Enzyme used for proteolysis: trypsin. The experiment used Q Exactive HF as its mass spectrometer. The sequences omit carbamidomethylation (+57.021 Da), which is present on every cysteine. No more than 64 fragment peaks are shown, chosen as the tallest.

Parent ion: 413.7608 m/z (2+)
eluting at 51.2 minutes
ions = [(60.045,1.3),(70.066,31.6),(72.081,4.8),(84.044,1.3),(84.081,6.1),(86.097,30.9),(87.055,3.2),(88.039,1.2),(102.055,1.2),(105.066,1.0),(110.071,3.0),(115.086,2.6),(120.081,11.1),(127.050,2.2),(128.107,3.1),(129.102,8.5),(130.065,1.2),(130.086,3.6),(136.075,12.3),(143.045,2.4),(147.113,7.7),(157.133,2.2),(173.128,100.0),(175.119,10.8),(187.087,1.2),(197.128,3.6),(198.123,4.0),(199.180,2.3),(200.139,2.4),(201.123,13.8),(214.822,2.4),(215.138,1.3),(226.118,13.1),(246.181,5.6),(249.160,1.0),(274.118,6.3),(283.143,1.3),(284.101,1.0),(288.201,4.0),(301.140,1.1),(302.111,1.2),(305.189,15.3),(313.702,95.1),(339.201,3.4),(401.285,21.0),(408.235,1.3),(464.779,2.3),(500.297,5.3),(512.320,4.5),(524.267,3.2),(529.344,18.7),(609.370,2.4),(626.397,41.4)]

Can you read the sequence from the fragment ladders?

The precursor ion at m/z 413.7608 carries charge 2+, so its neutral mass is 825.507 Da.

Reading from the C-terminal end, the y series starts at water plus a proton (19.018):
y1 175.119: +156.101 = R
y2 288.201: +113.082 = L/I
y3 401.285: +113.084 = L/I
y4 529.344: +128.059 = Q
y5 626.397: +97.053 = P
From the final y ion to the full peptide (MH+): 200.12 = a mass that would fit L/I + S, or T + V

From these steps alone: {200.12}PQLLR. L stands for leucine or isoleucine, which have the same mass.

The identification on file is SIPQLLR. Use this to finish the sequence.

200.12: SI, 200.116 by calculation
Whole peptide: calculated 825.507 Da, measured 825.507.

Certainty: almost certain
Explained peaks: 60.045 (a1) | 70.066 (P immonium) | 84.044 (Q-NH3 immonium) | 86.097 (L/I immonium) | 173.128 (a2) | 175.119 (y1) | 198.123 (internal PQ-CO) | 201.123 (b2) | 226.118 (internal PQ) | 288.201 (y2) | 305.189 (y5-NH3²⁺) | 313.702 (y5²⁺) | 339.201 (internal IPQ) | 401.285 (y3) | 512.320 (y4-NH3) | 529.344 (y4) | 609.370 (y5-NH3) | 626.397 (y5)